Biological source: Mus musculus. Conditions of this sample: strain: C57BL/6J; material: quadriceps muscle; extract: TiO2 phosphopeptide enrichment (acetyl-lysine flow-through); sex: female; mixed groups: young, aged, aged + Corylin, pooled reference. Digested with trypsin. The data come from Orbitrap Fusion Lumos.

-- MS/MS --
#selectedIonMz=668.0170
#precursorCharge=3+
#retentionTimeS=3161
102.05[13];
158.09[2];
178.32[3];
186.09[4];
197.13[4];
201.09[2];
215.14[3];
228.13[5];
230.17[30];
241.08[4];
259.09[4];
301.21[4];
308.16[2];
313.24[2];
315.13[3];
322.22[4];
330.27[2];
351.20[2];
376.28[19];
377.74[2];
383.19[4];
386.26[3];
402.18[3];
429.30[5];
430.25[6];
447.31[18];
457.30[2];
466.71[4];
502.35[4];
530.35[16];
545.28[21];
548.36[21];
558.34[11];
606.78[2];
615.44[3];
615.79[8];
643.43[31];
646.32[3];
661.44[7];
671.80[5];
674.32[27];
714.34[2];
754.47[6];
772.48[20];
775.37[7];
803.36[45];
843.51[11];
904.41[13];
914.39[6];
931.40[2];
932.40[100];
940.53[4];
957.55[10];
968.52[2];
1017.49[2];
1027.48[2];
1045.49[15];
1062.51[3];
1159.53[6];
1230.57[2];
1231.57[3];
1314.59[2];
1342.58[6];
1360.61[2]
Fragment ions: no ion series assigned
Plausible peptides: no peptide assigned